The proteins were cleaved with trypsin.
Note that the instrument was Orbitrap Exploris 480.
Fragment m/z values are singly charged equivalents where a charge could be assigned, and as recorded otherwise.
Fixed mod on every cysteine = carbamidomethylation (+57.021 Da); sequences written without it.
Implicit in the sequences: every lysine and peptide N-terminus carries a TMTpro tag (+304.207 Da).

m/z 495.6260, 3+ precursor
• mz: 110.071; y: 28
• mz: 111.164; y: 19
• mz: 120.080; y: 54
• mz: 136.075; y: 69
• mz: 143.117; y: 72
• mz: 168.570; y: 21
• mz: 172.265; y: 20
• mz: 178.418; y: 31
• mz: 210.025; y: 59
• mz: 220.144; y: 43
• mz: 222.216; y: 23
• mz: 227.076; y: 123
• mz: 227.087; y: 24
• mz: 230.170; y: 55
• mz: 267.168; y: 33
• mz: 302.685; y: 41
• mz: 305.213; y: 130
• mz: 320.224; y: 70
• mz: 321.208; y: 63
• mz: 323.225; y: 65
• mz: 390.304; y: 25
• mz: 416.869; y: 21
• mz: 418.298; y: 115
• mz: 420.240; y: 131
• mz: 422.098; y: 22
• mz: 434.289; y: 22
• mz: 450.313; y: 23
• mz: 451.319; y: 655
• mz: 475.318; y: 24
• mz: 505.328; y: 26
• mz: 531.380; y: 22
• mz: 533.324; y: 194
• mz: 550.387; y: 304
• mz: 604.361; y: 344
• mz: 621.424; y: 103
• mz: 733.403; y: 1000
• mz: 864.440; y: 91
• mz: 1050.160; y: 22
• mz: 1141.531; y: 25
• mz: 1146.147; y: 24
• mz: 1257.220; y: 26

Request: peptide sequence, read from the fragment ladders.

The 3+ precursor ion, m/z 495.6260, has neutral mass 1483.856 Da.

Here is the y series, read from the C-terminus and starting from water plus a proton (19.018):
y1 451.319: +432.301 = K(+304.21)
y2 550.387: +99.068 = V
y3 621.424: +71.037 = A
Interval from the last y ion to the full peptide (MH+): 863.44 = an open gap

Stepping through the b ions from the N-terminus, beginning from a proton (1.007):
b1 420.240: +419.233 = D with the terminal +304.21
b2 533.324: +113.084 = L/I
b3 604.361: +71.037 = A
b4 733.403: +129.042 = E
b5 864.440: +131.037 = M
From the final b ion to the full peptide (MH+, water subtracted): 602.41 = an open gap

The peptide matched here is DLAEMAVK; its mass is calculated as 1483.857 Da. The mass differences alone cannot distinguish L from I.

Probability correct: 99%
Peak assignments: 733.403 = b4; 451.319 = y1; 604.361 = b3; 550.387 = y2; 533.324 = b2; 420.240 = b1; 305.213 = tag ion; 621.424 = y3; 864.440 = b5; 505.328 = a2; 434.289 = y1-NH3